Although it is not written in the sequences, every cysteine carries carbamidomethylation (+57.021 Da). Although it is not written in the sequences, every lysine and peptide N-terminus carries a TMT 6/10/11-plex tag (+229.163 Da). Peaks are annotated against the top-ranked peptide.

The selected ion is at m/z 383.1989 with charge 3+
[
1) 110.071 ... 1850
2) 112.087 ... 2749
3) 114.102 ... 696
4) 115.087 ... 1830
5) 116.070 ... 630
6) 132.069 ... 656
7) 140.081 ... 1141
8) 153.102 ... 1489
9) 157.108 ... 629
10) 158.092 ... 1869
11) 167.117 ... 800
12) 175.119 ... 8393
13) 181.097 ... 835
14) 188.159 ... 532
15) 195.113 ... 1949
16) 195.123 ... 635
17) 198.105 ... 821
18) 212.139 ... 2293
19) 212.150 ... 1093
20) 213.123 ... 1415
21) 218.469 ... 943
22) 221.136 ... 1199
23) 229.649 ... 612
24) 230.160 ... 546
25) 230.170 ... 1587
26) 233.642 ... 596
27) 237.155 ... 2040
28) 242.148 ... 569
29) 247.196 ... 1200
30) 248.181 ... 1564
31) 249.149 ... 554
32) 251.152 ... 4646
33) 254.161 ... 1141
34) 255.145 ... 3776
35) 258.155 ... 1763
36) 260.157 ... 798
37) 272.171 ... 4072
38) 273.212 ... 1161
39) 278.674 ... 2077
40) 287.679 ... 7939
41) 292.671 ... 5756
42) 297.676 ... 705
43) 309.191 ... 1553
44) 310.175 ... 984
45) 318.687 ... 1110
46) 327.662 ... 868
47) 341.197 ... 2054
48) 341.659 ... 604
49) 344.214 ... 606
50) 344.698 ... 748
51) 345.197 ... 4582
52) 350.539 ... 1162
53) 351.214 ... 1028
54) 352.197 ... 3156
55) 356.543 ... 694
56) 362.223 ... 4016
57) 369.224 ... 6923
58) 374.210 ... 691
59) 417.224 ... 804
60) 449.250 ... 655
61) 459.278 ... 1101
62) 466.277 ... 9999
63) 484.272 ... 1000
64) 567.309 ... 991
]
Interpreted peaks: y1 = 175.119, y2 = 272.171, y3 = 369.224, y4 = 466.277, y4++ = 233.642, b1 = 345.197, b2++ = 251.152, b3++ = 341.659, y1-H2O = 157.108, y1-NH3 = 158.092, y2-H2O = 254.161, y2-NH3 = 255.145, y3-H2O = 351.214, y3-NH3 = 352.197, y4-NH3 = 449.250, b2-NH3 = 484.272, b2-H2O++ = 242.148, b3-H3PO4++ = 292.671, b4-H3PO4++ = 341.197, precursor-H3PO4+++ = 350.539, internal-PP-CO = 167.117, internal-PP = 195.113, imm. R-NH3 = 112.087, whole tag = 230.170
Match: DRT(ph)PPPR
Match confidence: near certain
Also possible: none
Modified residues: phosphorylation on T3; Calculated mass: 1146.5750 Da; Precursor error: -0.1 ppm; Share of listed intensity explained: 57%; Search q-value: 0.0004; Order not fixed by the main ion series: none

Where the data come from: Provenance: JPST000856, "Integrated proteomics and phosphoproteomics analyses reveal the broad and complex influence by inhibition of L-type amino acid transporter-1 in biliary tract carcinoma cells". The sample material stems from Homo sapiens. The sample: strain: KKU-100; material: biliary tract cancer cells; extract: IMAC phosphopeptide enrichment. Protease for the digest: trypsin. The measurements were made on Q Exactive.